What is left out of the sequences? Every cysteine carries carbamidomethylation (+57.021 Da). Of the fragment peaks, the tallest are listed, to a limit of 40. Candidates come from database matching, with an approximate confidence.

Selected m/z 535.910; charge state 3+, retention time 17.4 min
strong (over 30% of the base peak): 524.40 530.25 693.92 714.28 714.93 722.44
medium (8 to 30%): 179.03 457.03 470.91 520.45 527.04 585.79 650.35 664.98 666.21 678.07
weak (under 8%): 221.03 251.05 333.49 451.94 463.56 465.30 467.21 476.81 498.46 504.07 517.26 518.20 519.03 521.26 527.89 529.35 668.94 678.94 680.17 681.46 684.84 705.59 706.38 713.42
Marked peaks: y1 +C (179.03), y7^2 (470.91), y11^2 (678.07), b2 +IH (251.05), b6 (666.21), b11^2 (664.98), b12^2 +V (714.28), p-H2O^3 (530.25)
What it could be:
* IHTGEQPYKCNVC 65%
* VHTGERPYICDVC 35%
Observed mass: 1604.708 Da

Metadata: The sample: run type: standard; material: synthetic tryptic peptide pool. Fragmentation was carried out by CID, with Orbitrap Fusion ETD as the instrument. The fragment scans are low resolution (about ±0.5 m/z). These are synthetic peptides, not a digest.